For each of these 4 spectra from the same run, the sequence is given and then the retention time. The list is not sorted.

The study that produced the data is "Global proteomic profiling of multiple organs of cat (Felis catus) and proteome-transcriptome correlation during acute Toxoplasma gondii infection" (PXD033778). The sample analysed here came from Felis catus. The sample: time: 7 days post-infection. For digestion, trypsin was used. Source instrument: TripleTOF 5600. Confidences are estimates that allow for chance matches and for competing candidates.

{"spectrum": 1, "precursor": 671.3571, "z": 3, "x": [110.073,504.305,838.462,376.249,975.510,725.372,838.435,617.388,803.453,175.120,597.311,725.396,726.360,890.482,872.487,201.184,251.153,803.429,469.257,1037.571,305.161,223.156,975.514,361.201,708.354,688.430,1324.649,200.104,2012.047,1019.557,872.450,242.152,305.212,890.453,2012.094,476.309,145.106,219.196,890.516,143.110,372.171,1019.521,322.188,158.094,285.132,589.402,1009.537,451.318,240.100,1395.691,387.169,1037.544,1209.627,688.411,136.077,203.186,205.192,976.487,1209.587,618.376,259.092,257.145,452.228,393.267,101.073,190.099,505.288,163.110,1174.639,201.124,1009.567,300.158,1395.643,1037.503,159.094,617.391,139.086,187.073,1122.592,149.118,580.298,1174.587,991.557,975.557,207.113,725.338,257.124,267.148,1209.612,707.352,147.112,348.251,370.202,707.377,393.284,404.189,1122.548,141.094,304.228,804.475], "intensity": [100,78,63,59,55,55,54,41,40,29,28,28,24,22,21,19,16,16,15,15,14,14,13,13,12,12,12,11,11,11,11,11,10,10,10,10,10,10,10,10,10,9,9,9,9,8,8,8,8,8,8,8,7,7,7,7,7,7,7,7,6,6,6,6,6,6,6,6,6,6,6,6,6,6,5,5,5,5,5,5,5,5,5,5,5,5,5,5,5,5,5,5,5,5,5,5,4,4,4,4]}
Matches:
- (+304.21)-AQLADSFHLQQFFR, probability 0.99
Peak annotations:
* 175.120 = y1
* 322.188 = y2
* 469.257 = y3
* 597.311 = y4
* 725.372 = y5
* 838.462 = y6
* 975.514 = y7
* 1122.592 = y8
* 1209.612 = y9
* 1324.649 = y10
* 1395.691 = y11
* 376.249 = b1
* 504.305 = b2
* 617.391 = b3
* 688.430 = b4
* 803.453 = b5
* 890.482 = b6
* 1037.544 = b7
* 1174.639 = b8
* 158.094 = y1-NH3
* 305.161 = y2-NH3
* 452.228 = y3-NH3
* 580.298 = y4-NH3
* 708.354 = y5-NH3
* 872.487 = b6-H2O
* 1019.557 = b7-H2O
* 348.251 = a1
* 476.309 = a2
* 589.402 = a3
* 1009.567 = a7
* 187.073 = int AD
* 242.152 = int QL
* 257.124 = int QQ
* 300.158 = int LAD
* 110.073 = H immonium
* 305.212 = tag ion
Recorded at 38.4 min

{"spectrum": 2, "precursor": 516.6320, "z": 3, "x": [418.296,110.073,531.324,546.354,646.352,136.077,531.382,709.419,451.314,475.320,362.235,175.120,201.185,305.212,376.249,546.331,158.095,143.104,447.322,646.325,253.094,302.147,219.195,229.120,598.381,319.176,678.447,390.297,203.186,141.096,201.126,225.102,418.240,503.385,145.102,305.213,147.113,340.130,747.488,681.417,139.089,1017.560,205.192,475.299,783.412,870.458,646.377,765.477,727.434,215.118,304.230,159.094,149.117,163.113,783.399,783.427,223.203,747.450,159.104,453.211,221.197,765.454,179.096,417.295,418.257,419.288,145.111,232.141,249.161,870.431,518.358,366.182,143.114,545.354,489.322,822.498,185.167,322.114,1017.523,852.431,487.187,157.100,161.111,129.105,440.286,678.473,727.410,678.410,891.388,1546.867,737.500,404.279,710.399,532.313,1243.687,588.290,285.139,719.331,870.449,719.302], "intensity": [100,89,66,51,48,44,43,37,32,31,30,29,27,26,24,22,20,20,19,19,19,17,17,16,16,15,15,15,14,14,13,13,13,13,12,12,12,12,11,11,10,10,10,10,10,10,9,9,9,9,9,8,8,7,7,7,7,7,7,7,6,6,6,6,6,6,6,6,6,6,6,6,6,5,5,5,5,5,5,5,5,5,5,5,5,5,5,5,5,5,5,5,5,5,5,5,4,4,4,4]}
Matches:
- (+304.21)-LLFSHDLVSGR, probability 0.99
Peak annotations:
* 175.120 = y1
* 232.141 = y2
* 319.176 = y3
* 418.240 = y4
* 531.324 = y5
* 646.352 = y6
* 783.412 = y7
* 870.449 = y8
* 1017.523 = y9
* 418.296 = b1
* 531.382 = b2
* 678.447 = b3
* 765.477 = b4
* 1017.560 = b6
* 158.095 = y1-NH3
* 215.118 = y2-NH3
* 302.147 = y3-NH3
* 852.431 = y8-H2O
* 390.297 = a1
* 503.385 = a2
* 453.211 = int SHDL
* 110.073 = H immonium
* 305.213 = tag ion
Recorded at 30.1 min

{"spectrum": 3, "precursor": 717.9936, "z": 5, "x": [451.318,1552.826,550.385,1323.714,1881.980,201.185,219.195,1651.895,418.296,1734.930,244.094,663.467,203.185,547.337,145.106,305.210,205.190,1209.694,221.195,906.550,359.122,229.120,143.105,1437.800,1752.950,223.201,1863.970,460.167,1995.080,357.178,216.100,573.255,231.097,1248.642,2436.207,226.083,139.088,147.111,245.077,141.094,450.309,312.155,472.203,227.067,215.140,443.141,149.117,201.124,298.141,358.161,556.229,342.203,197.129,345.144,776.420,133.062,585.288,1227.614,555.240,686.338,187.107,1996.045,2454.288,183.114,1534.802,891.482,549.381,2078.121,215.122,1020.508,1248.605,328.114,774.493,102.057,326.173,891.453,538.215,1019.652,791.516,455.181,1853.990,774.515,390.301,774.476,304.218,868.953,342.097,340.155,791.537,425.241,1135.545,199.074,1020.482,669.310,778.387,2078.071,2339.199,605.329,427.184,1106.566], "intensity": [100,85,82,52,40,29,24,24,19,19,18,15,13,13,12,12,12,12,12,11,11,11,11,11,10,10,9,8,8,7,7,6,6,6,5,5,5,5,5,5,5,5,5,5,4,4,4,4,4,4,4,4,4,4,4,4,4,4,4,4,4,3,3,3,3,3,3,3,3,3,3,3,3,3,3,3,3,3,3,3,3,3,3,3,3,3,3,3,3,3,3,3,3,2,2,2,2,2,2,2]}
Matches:
- (+304.21)-LEDK(+304.21)DDLDVTELTNEDLLDQLVK(+304.21), probability 0.99
Peak annotations:
* 451.318 = y1
* 550.385 = y2
* 663.467 = y3
* 791.537 = y4
* 906.550 = y5
* 1019.652 = y6
* 418.296 = b1
* 547.337 = b2
* 1209.694 = b5
* 1437.800 = b7
* 1552.826 = b8
* 1651.895 = b9
* 1752.950 = b10
* 1881.980 = b11
* 1995.080 = b12
* 2339.199 = b15
* 1227.614 = b16++
* 774.493 = y4-NH3
* 1534.802 = b8-H2O
* 1734.930 = b10-H2O
* 1863.970 = b11-H2O
* 2078.121 = b13-H2O
* 2436.207 = b16-H2O
* 390.301 = a1
* 1853.990 = a11
* 183.114 = int VT-H2O
* 197.129 = int LT-H2O
* 201.124 = int VT
* 215.140 = int LT
* 226.083 = int NE-H2O
* 227.067 = int ED-H2O
* 229.120 = int DL
* 231.097 = int TE
* 244.094 = int NE
* 245.077 = int ED
* 342.203 = int DLL
* 357.178 = int LDQ
* 358.161 = int EDL
* 359.122 = int NED
* 460.167 = int TNED
* 472.203 = int NEDL
* 778.387 = int DK(+304.21)DD
* 305.210 = tag ion
Recorded at 40.2 min

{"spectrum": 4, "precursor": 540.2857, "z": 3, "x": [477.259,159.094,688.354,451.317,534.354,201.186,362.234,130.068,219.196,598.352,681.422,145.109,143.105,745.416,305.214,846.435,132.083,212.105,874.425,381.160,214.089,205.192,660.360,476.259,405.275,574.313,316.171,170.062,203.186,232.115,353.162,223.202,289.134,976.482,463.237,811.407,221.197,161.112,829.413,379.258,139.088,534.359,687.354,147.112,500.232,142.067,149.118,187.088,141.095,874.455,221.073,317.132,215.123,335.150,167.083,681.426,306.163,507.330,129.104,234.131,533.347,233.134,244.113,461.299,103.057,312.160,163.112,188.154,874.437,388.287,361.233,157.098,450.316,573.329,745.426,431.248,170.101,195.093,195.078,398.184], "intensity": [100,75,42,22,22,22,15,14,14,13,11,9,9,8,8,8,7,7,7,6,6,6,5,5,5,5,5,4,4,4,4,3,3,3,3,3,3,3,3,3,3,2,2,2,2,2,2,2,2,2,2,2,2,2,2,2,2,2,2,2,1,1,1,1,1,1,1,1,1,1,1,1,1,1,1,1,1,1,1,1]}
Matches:
- (+304.21)-GDPNWFM(+15.99)K(+304.21), probability 0.99
Peak annotations:
* 451.317 = y1
* 598.352 = y2
* 745.426 = y3
* 362.234 = b1
* 477.259 = b2
* 574.313 = b3
* 688.354 = b4
* 874.437 = b5
* 534.354 = y2-CH4SO
* 681.422 = y3-CH4SO
* 660.360 = a4
* 846.435 = a5
* 398.184 = int PNW
* 159.094 = W immonium
* 305.214 = tag ion
Recorded at 26.4 min